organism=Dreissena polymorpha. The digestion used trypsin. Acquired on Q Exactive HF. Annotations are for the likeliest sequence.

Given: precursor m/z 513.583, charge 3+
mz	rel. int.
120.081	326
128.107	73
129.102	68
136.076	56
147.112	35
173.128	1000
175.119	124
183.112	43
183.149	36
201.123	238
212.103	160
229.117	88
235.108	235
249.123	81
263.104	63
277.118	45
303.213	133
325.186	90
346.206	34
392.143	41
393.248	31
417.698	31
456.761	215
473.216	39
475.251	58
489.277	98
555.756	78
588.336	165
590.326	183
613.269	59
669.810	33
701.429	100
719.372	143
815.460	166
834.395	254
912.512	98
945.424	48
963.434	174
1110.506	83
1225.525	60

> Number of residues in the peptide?
13 residues in total.

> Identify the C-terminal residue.
Arginine, R.

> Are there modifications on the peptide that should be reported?
No.

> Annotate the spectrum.
  120.081 imm(F)
  173.128 a2
  175.119 y1
  183.112 b2-H2O
  201.123 b2
  229.117 internal LD
  235.108 internal DF-CO
  249.123 internal FE-CO
  263.104 internal DF
  277.118 internal FE
  303.213 y2
  392.143 internal DFE
  417.698 y7++
  473.216 y8-H2O++
  489.277 y4
  555.756 y9++
  590.326 y5
  613.269 y10++
  669.810 y11++
  719.372 y6
  834.395 y7
  945.424 y8-H2O
  963.434 y8
  1110.506 y9
  1225.525 y10

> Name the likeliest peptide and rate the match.
* SILDFEDETGEKR: 0.99
Likely interfering peptide: IPNILEQAK [z=2] - y1 147.112, b3 325.186, y3 346.206, y4 475.251, y5 588.336, y7 815.460, y8 912.512